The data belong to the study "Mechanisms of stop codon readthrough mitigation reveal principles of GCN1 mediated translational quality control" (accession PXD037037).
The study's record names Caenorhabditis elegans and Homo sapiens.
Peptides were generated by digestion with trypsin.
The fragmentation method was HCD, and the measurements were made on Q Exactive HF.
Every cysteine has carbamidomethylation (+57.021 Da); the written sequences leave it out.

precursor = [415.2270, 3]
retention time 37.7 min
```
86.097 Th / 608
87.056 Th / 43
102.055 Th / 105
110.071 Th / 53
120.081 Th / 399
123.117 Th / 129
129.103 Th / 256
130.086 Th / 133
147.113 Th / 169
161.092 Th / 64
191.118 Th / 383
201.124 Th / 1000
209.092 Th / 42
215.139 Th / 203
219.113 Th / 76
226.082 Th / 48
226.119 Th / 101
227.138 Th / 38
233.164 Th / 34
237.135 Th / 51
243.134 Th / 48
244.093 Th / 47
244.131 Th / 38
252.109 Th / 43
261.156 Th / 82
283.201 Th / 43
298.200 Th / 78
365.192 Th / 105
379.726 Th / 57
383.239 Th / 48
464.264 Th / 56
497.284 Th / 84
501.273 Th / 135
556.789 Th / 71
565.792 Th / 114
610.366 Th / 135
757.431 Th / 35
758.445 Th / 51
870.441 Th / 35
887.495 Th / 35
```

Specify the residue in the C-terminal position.
Lysine, symbol K.

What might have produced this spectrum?
LENELREVNK
Match probability: 99%
Competing matches: n/a

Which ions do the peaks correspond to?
[(86.097, "imm. L/I"), (87.056, "imm. N"), (102.055, "imm. E"), (129.103, "y(1)-H2O"), (130.086, "y(1)-NH3"), (147.113, "y(1)"), (215.139, "a(2)"), (243.134, "b(2)"), (244.131, "y(2)-NH3"), (261.156, "y(2)"), (379.726, "y(6)^2"), (501.273, "y(8)^2"), (556.789, "y(9)-H2O^2"), (565.792, "y(9)^2"), (758.445, "y(6)"), (887.495, "y(7)")]

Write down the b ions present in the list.
b2.

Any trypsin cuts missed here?
Cleavage was missed after R6, for a total of 1.

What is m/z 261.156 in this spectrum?
The annotation at m/z 261.156 is y(2), which stands for the last 2 residues (NK), charge 1+.